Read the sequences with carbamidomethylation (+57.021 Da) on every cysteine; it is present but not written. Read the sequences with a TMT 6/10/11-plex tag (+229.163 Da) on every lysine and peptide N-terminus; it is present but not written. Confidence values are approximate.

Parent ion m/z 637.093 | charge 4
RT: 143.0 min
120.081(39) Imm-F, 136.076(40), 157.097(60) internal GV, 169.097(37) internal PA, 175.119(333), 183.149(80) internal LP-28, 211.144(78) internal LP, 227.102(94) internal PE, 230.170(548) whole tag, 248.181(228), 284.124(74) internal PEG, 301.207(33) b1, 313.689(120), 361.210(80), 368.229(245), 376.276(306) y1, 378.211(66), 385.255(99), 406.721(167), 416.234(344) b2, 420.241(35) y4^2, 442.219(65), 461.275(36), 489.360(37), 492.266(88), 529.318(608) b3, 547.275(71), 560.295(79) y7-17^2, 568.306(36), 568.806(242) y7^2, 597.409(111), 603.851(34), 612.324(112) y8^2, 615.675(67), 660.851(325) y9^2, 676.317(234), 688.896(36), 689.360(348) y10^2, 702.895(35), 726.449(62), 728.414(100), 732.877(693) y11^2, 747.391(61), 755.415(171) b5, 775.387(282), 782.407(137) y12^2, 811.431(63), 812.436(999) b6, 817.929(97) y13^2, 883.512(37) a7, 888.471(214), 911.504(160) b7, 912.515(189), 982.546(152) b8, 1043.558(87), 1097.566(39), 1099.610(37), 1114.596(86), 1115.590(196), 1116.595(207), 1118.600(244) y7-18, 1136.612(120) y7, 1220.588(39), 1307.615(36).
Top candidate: ADLPEGVAVSGPSPAEFCRK
Match probability: 99%
Modified residues: only the fixed ones; Chemical formula: C106[13C]8H183N27[15N]2O34S; Matched intensity: 61%; Protein match: Mitochondrial Rho GTPase 2 (RHOT2, Q8IXI1); Protein positions: 526-545; Organism: Homo sapiens; Order not shown by the fragments: P4-E5, P14-E16, F17-R19

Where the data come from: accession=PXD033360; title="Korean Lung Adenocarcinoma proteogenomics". Biological source: Homo sapiens. The sample: material: lung tissue; clinical group: never-smoker lung adenocarcinoma without EGFR or ALK alteration; extract: tryptic peptides, high-pH reversed-phase fraction, global proteome; fraction: 12. The proteins were cleaved with trypsin. The peptide ions were fragmented by HCD; the mass spectrometer was Q Exactive.